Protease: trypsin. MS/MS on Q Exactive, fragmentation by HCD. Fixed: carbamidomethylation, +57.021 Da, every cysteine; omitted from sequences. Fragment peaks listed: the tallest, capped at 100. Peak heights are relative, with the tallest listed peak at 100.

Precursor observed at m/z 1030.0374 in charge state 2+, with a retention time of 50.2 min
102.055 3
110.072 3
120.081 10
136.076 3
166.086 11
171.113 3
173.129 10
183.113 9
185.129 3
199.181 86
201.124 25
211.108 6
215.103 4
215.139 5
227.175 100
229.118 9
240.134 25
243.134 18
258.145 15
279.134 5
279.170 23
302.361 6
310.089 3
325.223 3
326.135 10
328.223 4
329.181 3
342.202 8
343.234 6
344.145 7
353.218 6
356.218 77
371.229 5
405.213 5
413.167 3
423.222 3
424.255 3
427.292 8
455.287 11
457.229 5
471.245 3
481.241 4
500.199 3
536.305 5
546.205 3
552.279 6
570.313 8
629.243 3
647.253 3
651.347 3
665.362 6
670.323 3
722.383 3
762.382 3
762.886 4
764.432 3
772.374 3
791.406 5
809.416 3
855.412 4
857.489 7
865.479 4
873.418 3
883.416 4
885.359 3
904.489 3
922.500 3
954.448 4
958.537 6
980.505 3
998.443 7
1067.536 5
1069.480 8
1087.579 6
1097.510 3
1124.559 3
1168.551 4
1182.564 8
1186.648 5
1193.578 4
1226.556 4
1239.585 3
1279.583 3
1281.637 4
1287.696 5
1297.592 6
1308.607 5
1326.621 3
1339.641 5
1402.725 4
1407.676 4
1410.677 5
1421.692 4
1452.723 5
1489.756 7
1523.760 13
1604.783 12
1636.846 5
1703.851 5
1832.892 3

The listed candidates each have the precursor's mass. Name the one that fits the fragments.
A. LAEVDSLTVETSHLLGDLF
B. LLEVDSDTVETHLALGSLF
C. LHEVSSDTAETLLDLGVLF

Answer: B, LLEVDSDTVETHLALGSLF.

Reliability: almost certain
Fragment ions: [(166.09, "y1"), (279.17, "y2"), (423.22, "y4"), (536.31, "y5"), (857.49, "y8"), (958.54, "y9"), (1087.58, "y10"), (1186.65, "y11"), (1287.70, "y12"), (1402.73, "y13"), (1489.76, "y14"), (1604.78, "y15"), (1703.85, "y16"), (1832.89, "y17"), (227.18, "b2"), (356.22, "b3"), (455.29, "b4"), (570.31, "b5"), (772.37, "b7"), (873.42, "b8"), (1339.64, "b12"), (670.32, "b12^2+"), (1452.72, "b13"), (1523.76, "b14"), (762.38, "b14^2+"), (1636.85, "b15"), (405.21, "y4-H2O"), (855.41, "b8-H2O"), (199.18, "a2"), (328.22, "a3"), (427.29, "a4"), (171.11, "int(LG)"), (173.13, "int(TV-CO)"), (183.11, "int(TV-H2O)"), (185.13, "int(LA)"), (201.12, "int(TV)"), (211.11, "int(EV-H2O)"), (215.10, "int(VD)"), (215.14, "int(LE-CO)"), (229.12, "int(EV)"), (240.13, "int(LGS-H2O)"), (243.13, "int(LE)"), (258.15, "int(LGS)"), (326.14, "int(EVD-H2O)"), (329.18, "int(ALGS)"), (342.20, "int(LEV)"), (344.15, "int(EVD)"), (371.23, "int(LGSL)"), (457.23, "int(LEVD)"), (481.24, "int(ETHL)"), (102.06, "immonium E"), (110.07, "immonium H"), (120.08, "immonium F"), (762.89, "b14^2+ M+1")]